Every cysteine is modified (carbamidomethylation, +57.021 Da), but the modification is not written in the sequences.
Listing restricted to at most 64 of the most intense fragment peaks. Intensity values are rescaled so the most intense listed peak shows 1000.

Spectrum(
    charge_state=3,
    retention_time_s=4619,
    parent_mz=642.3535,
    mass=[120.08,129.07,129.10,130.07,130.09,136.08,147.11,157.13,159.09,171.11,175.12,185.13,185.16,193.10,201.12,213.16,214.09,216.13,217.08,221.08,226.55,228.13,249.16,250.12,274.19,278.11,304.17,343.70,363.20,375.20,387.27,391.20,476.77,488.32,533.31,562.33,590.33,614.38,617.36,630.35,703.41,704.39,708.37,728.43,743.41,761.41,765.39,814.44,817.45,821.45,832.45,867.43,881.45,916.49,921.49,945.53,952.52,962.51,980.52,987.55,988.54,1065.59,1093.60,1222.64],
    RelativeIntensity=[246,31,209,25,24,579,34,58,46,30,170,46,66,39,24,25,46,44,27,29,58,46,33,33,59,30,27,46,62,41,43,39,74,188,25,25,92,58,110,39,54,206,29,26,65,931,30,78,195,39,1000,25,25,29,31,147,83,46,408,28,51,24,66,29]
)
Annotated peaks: y1 +R at 175.12, y2 +V at 274.19, y3 +L at 387.27, y4 +T at 488.32, y5 +E at 617.36, y6 +S at 704.39, y7 +G at 761.41, y8 +A at 832.45, y9 +I at 945.53, y12 +GGY at 1222.64, b2 +SK at 216.13, b6 at 590.33, b7 +L at 703.41, b9 +GG at 817.45, b10 +Y at 980.52, b11 +I at 1093.60, y8-H2O at 814.44, b7-NH3++ at 343.70, b8-NH3 at 743.41, b10-H2O at 962.51, a6 at 562.33, a10 at 952.52, AG internal at 129.07, IA-CO internal at 157.13, LG internal at 171.11, IA internal at 185.13, VL-CO internal at 185.16, VL internal at 213.16, SE internal at 217.08, LGG internal at 228.13, GGY internal at 278.11, FGV internal at 304.17, AFGV internal at 375.20, LGGY internal at 391.20, Imm-F at 120.08, Imm-Y at 136.08
Top hit: SKAFGVLGGYIAGSETLVR 98%
Molecular formula: C87H141N23O26 | Theoretical neutral mass: 1924.0418 Da | Explained intensity: 82% | Bond coverage: 13 of 18 | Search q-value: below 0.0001 | Protein match: 8-amino-7-ketopelargonate synthase (Ferpe_1636, H9UDV1) | Residues: 242-260 | Species: Fervidobacterium pennivorans | Measured neutral mass: 1924.039 Da | Termini: one end was not made by the enzyme

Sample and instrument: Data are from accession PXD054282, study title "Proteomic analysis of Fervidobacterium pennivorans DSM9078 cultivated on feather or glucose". The sample is from Fervidobacterium pennivorans DSM 9078. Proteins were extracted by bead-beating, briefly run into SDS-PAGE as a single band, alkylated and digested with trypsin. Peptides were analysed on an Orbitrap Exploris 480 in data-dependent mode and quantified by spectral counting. Sample conditions: strain: DSM 9078; genome: CP003260. Digestion was done with trypsin. Analysis was carried out on Orbitrap Exploris 480.